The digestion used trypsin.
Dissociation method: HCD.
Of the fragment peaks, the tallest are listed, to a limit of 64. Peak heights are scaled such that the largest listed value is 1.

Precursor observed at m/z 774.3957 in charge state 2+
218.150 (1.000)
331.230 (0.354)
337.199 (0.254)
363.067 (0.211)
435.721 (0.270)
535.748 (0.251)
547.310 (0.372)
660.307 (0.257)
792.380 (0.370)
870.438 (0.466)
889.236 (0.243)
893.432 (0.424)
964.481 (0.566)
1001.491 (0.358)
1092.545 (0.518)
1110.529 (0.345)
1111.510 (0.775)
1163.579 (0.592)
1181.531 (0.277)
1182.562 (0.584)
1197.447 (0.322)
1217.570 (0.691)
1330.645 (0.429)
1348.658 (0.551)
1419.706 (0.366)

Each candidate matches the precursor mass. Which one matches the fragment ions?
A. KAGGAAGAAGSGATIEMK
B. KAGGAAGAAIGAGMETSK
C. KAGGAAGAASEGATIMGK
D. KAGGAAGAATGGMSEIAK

Answer: D
In terms of matched b and y ions, the counts are 6 for A, 6 for B, 6 for C and 15 for D.

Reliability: 99%
Matched peaks:
218.150 → y(2)
331.230 → y(3)
547.310 → y(5)
792.380 → y(8)
893.432 → y(9)
964.481 → y(10)
1092.545 → y(12)
1163.579 → y(13)
1348.658 → y(16)
1419.706 → y(17)
870.438 → b(12)
435.721 → b(12) 2+
1001.491 → b(13)
1217.570 → b(15)
1330.645 → b(16)
535.748 → b(14)-H2O 2+